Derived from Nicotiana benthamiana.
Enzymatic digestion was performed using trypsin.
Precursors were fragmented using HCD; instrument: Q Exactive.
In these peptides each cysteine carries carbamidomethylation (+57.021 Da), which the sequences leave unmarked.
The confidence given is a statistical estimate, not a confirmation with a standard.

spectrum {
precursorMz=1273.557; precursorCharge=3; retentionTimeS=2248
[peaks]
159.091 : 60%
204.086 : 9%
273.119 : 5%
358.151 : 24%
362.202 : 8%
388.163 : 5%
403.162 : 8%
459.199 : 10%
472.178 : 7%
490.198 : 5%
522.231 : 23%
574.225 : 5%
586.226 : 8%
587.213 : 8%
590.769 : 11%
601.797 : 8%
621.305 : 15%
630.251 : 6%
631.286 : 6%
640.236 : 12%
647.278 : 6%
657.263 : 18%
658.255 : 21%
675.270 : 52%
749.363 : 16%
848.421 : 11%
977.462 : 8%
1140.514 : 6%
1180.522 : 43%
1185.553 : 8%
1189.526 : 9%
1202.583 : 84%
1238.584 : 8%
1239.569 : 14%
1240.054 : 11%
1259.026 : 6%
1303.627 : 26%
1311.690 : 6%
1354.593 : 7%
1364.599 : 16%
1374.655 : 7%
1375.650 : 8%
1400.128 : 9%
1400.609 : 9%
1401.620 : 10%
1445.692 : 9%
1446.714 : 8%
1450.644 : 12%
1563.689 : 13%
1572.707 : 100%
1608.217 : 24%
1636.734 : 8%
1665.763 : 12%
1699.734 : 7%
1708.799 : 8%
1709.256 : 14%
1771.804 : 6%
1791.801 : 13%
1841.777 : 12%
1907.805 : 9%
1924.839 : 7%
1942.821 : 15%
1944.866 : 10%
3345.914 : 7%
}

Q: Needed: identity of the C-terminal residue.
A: Lysine (K).

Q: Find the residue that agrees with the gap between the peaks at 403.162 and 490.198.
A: Taking the difference yields 87.036, in agreement with serine (S), residue mass 87.032.

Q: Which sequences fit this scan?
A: TDWSNAPFTASYTSFHVDGCEAATPQEVQVCNTK
Conf.: 0.99

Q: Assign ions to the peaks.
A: 159.09 is imm. W, 273.12 is SNA internal, 362.20 is y(3), 388.16 is WSN internal, 403.16 is b(3), 459.20 is WSNA internal, 472.18 is b(4)-H2O, 490.20 is b(4), 522.23 is y(4), 586.23 is b(5)-H2O, 587.21 is b(5)-NH3, 601.80 is y(10)^2, 621.31 is y(5), 647.28 is a(6), 657.26 is b(6)-H2O, 658.26 is b(6)-NH3, 675.27 is b(6), 749.36 is y(6), 848.42 is y(7), 977.46 is y(8), 1180.52 is y(21)-NH3^2, 1185.55 is y(10)-NH3, 1202.58 is y(10), 1239.57 is y(22)^2, 1303.63 is y(11), 1364.60 is y(24)^2, 1374.66 is y(12), 1375.65 is y(12) isotope, 1400.13 is y(25)^2, 1445.69 is y(13), 1450.64 is y(26)^2, 1563.69 is y(28)-H2O^2, 1572.71 is y(28)^2, 1608.22 is y(29)^2, 1699.73 is y(31)-H2O^2, 1791.80 is y(16)

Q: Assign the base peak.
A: The annotation at m/z 1572.707 is y(28)^2, which stands for the last 28 residues (PFTASYTSFHVDGCEAATPQEVQVCNTK), charge 2+.

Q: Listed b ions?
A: b3, b4 and b6.

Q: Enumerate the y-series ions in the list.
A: y3, y4, y5, y6, y7, y8, y10, y11, y12, y13, y16, y22, y24, y25, y26, y28 and y29.

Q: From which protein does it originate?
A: Probable xyloglucan endotransglucosylase/hydrolase protein (XTH, P93349, Nicotiana tabacum), residues 209 to 242 (shared; other genes: 1).